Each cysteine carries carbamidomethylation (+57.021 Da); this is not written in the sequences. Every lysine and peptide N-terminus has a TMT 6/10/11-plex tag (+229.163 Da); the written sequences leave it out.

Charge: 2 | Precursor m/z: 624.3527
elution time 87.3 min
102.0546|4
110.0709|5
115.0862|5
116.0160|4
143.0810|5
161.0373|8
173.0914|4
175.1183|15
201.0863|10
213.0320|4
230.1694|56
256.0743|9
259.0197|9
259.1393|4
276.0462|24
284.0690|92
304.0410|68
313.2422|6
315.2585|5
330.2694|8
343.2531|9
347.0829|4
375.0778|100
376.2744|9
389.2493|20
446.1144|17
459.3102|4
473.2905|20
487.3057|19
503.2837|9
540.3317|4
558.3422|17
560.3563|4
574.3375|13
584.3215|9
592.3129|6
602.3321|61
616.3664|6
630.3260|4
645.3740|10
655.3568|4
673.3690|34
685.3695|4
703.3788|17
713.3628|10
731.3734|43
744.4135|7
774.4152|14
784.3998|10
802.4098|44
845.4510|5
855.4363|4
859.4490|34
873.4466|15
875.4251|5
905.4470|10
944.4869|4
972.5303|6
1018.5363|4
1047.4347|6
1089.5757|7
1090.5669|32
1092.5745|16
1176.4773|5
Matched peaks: [(175.1183, "y1+"), (389.2493, "y3+"), (905.4470, "y7+"), (343.2531, "b1+"), (503.2837, "b2+"), (616.3664, "b3+"), (859.4490, "b5+"), (972.5303, "b6+"), (259.1393, "y2-NH3+"), (315.2585, "a1+"), (230.1694, "whole tag")]
First choice: LCIQDITR
Match probability: 90%
Other candidates: n/a
Modifications: only the fixed ones
Theoretical neutral mass: 1246.6906 Da
Precursor error: +0.2 ppm
Matched intensity: 17%
Bonds covered: 6 of 7
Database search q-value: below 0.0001
Organism: Felis catus

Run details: Source species: Felis catus. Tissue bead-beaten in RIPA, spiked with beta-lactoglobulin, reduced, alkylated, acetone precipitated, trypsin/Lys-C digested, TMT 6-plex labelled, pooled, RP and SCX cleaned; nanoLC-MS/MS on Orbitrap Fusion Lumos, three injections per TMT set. Conditions of this sample: material: kidney cortex. The digest was prepared with trypsin. These spectra were measured on Orbitrap Fusion Lumos.